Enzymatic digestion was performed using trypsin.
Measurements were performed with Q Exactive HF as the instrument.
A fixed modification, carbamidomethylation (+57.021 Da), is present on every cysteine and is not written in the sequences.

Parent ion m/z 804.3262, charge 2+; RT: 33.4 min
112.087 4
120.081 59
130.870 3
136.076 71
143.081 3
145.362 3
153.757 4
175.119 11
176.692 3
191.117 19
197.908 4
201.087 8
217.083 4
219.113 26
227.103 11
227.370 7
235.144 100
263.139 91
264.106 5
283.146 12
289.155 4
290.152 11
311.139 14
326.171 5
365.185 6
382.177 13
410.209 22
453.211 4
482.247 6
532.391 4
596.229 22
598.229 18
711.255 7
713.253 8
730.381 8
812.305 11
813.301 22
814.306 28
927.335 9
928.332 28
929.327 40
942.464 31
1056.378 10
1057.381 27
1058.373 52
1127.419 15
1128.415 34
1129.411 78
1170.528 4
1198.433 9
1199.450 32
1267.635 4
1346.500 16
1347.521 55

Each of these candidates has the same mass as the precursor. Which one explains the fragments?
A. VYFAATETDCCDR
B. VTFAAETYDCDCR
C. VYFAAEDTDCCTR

The answer is C. Compare the matched b and y ions: 6 for A, 1 for B and 10 for C.

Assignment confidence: 99%
Matched peaks: y1 (175.12), y4 (596.23), y5 (711.26), y6 (812.31), y7 (927.34), y8 (1056.38), y9 (1127.42), y10 (1198.43), b2 (263.14), b3 (410.21), a2 (235.14), int(FAA) (290.15), int(YFA) (382.18), int(YFAA) (453.21), R-NH3 immonium (112.09), F immonium (120.08), Y immonium (136.08)